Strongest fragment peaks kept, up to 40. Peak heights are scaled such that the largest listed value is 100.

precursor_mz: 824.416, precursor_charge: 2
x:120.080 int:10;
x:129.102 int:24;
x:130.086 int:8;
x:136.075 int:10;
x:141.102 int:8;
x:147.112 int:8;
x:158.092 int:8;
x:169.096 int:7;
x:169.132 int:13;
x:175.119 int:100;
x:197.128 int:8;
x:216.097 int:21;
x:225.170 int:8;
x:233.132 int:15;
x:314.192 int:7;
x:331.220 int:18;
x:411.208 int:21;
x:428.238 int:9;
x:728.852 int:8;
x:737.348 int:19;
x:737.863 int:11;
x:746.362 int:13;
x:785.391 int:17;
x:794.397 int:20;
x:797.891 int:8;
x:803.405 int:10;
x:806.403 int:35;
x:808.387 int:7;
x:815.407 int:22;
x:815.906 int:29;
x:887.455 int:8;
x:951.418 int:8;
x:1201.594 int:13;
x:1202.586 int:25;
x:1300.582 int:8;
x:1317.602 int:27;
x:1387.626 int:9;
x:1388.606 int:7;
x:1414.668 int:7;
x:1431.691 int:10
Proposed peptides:
1. RLFYSTFATDDRR	fairly confident
Chemical formula: C73H110N22O22
Matched intensity: 50%
Bond coverage: 4 of 12
Protein match: Enoyl-CoA hydratase, mitochondrial (Echs1, Q8BH95)
Organism: Mus musculus
Neutral mass: 1646.817 Da
Peaks accounted for:
120.080 → F immonium
136.075 → Y immonium
158.092 → y(1)-NH3
175.119 → y(1)
314.192 → y(2)-NH3
331.220 → y(2)
428.238 → y(3)-H2O
728.852 → b(12)-NH3²⁺
737.348 → b(12)²⁺
746.362 → y(12)²⁺
815.407 → parent-H2O²⁺
815.906 → parent-NH3²⁺
1202.586 → b(10)
1300.582 → b(11)-NH3
1317.602 → b(11)

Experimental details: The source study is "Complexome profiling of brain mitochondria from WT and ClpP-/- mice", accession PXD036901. Organism of origin: Mus musculus. Sample details: run type: fraction series; material: brain mitochondria; genotype: Clpp knockout; extract: digitonin-solubilised mitochondrial complexes. Protease for the digest: trypsin. Instrument: Q Exactive; fragmentation: HCD.